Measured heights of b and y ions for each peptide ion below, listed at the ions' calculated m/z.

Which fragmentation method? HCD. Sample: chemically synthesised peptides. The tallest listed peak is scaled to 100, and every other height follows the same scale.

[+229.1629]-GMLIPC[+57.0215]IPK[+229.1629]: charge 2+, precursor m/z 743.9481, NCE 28
287.192 3 b(1)+
376.276 2 y(1)+
418.232 11 b(2)+
422.252 3 y(5)++
473.328 54 y(2)+
531.316 34 b(3)+
586.413 4 y(3)+
644.400 100 b(4)+
746.443 2 y(4)+
843.496 77 y(5)+
901.484 4 b(6)+
956.580 6 y(6)+
1014.568 10 b(7)+
1069.664 2 y(7)+

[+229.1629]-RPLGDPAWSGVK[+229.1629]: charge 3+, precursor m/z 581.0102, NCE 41
193.639 1 b(1)++
327.218 3 b(4)++
376.276 27 y(1)+
384.732 100 b(5)++
386.271 7 b(1)+
433.258 10 b(6)++
468.777 7 b(7)++
475.344 7 y(2)+
532.366 21 y(3)+
561.817 2 b(8)++
605.333 1 b(9)++
619.398 34 y(4)+
633.843 1 b(10)++
653.430 2 b(4)+
768.457 25 b(5)+
805.477 10 y(5)+
865.509 1 b(6)+
876.514 3 y(6)+
936.546 9 b(7)+
973.567 11 y(7)+

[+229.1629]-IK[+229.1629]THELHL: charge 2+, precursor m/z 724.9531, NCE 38
269.161 59 y(2)+
343.254 7 b(1)+
382.245 9 y(3)+
469.813 16 b(4)++
511.287 3 y(4)+
534.334 100 b(5)++
590.876 60 b(6)++
648.346 3 y(5)+
659.406 32 b(7)++
700.512 10 b(2)+
749.394 3 y(6)+
801.560 6 b(3)+
938.619 10 b(4)+
1067.661 29 b(5)+
1106.652 3 y(7)+
1180.745 15 b(6)+

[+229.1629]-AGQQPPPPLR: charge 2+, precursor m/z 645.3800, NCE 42
175.119 52 y(1)+
288.203 2 y(2)+
301.207 23 b(1)+
358.229 21 b(2)+
385.256 7 y(3)+
482.309 16 y(4)+
486.287 56 b(3)+
579.361 22 y(5)+
614.346 100 b(4)+
676.414 48 y(6)+
711.399 8 b(5)+
804.473 5 y(7)+
808.451 1 b(6)+
932.531 2 y(8)+
989.553 11 y(9)+

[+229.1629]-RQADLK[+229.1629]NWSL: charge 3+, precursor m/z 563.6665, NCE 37
132.102 14 y(1)+
193.639 3 b(1)++
219.134 17 y(2)+
257.669 3 b(2)++
350.701 100 b(4)++
386.271 10 b(1)+
407.243 3 b(5)++
585.872 17 b(6)++
642.893 41 b(7)++
700.394 21 b(4)+
735.933 7 b(8)++
779.449 3 b(9)++
813.478 3 b(5)+
876.514 7 y(5)+
989.598 14 y(6)+

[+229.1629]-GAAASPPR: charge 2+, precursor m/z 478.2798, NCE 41
175.119 81 y(1)+
272.172 9 y(2)+
287.192 9 b(1)+
358.229 22 b(2)+
369.224 35 y(3)+
429.266 47 b(3)+
500.303 96 b(4)+
587.335 100 b(5)+
598.331 9 y(6)+
669.368 7 y(7)+

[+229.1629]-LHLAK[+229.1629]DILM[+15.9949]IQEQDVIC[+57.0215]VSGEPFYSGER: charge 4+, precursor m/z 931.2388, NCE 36
175.119 13 y(1)+
343.254 11 b(1)+
361.183 5 y(3)+
379.578 4 b(6)+++
417.273 5 b(7)+++
428.203 10 y(7)++
448.215 12 y(4)+
454.967 6 b(8)+++
480.313 8 b(2)+
503.979 30 b(9)+++
511.350 7 b(5)++
541.674 8 b(10)+++
568.863 27 b(6)++
584.360 12 b(11)+++
593.397 6 b(3)+
611.278 11 y(5)+
614.286 4 y(11)++
625.405 23 b(7)++
627.374 16 b(12)+++
664.434 4 b(4)+
670.060 10 b(13)+++
681.947 37 b(8)++
708.403 77 b(14)+++
741.425 6 b(15)+++
755.465 63 b(9)++
758.347 7 y(6)+
779.120 2 b(16)+++
812.007 39 b(10)++
855.400 100 y(7)+
876.036 37 b(11)++
894.497 2 b(19)+++
913.504 2 b(20)+++
940.558 28 b(12)++
984.442 11 y(8)+
1004.587 8 b(13)++
1041.464 48 y(9)+
1062.100 75 b(14)++
1111.635 29 b(15)++
1128.496 82 y(10)+
1136.719 11 b(6)+
1168.177 10 b(16)++
1227.564 34 y(11)+
1362.887 4 b(8)+
1387.595 41 y(12)+
1500.679 13 y(13)+

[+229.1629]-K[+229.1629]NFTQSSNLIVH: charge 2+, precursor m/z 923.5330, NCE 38
156.077 85 y(1)+
255.145 27 y(2)+
368.229 3 y(3)+
582.843 13 b(6)++
587.428 10 b(1)+
626.359 28 b(7)++
683.380 100 b(8)++
701.471 7 b(2)+
739.922 30 b(9)++
796.464 6 b(10)++
848.539 6 b(3)+
949.587 5 b(4)+
1077.646 5 b(5)+
1164.678 2 b(6)+
1251.710 2 b(7)+
1365.753 12 b(8)+
1478.837 5 b(9)+
1591.921 2 b(10)+

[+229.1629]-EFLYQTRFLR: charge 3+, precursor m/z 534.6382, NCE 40
175.119 65 y(1)+
288.203 8 y(2)+
296.190 2 y(4)++
346.714 4 y(5)++
359.213 46 b(1)+
410.743 2 y(6)++
435.271 20 y(3)+
492.275 6 y(7)++
506.281 100 b(2)+
548.817 6 y(8)++
584.322 17 b(7)++
591.373 18 y(4)+
619.365 82 b(3)+
622.351 24 y(9)++
657.856 6 b(8)++
692.420 3 y(5)+
714.398 9 b(9)++
782.429 23 b(4)+
820.479 2 y(6)+
910.487 6 b(5)+
983.542 5 y(7)+
1011.535 3 b(6)+
1096.626 1 y(8)+
1243.695 5 y(9)+